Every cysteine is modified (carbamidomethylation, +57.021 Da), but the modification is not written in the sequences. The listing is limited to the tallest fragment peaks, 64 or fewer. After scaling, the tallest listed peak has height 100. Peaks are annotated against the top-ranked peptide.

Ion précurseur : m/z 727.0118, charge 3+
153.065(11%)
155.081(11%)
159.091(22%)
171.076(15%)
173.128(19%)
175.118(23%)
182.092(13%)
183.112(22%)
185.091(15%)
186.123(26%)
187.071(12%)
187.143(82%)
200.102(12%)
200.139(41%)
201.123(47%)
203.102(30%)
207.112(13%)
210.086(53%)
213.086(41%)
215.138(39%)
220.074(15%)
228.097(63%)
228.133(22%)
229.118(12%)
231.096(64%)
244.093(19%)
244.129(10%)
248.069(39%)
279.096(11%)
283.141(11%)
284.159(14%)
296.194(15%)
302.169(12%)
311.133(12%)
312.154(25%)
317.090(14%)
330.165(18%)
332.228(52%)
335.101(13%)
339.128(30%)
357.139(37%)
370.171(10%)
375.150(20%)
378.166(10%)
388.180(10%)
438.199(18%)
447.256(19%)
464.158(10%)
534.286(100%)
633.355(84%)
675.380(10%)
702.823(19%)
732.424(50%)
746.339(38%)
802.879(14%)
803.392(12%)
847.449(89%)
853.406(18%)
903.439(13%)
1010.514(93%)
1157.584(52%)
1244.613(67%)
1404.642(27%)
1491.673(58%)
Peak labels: 173.128 [int(VT-CO)], 183.112 [int(VT-H2O)], 186.123 [int(GK)], 187.143 [int(TL-CO)], 201.123 [int(VT)], 203.102 [int(TE-CO)], 213.086 [int(TE-H2O)], 215.138 [int(TL)], 220.074 [int(SC-CO)], 228.097 [b(3)-H2O], 229.118 [int(EV)], 231.096 [int(TE)], 248.069 [int(SC)], 279.096 [int(YD)], 284.159 [int(TLS-H2O)], 302.169 [int(TLS)], 312.154 [int(TEV-H2O)], 317.090 [int(SCS-H2O)], 330.165 [int(TEV)], 332.228 [y(3)], 335.101 [int(SCS)], 357.139 [b(4)-H2O], 375.150 [b(4)], 378.166 [int(YDV)], 388.180 [int(SDGK)], 447.256 [y(4)], 534.286 [y(5)], 633.355 [y(6)], 702.823 [y(12)^2+], 732.424 [y(7)], 746.339 [y(13)^2+], 802.879 [y(14)^2+], 847.449 [y(8)], 853.406 [y(15)^2+], 1010.514 [y(9)], 1157.584 [y(10)], 1244.613 [y(11)], 1404.642 [y(12)], 1491.673 [y(13)]
ID: GSTEVTLSCSFYDVVSDGKK, probability 0.99
Calculated monoisotopic mass: 2178.0151 Da
Bonds covered: 14 of 19
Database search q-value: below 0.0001
Protein match: Iron starvation induced protein (ISIP1, B7GA90)
Taxon: Phaeodactylum tricornutum
Observed mass: 2178.014 Da
Residues the ladder does not order: G1-E4, G18-K20

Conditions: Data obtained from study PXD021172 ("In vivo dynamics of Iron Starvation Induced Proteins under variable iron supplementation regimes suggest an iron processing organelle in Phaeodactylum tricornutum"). Sample from Phaeodactylum tricornutum. Conditions of this sample: material: cells. Proteins were cut into peptides with trypsin. MS/MS acquired on Q Exactive Plus.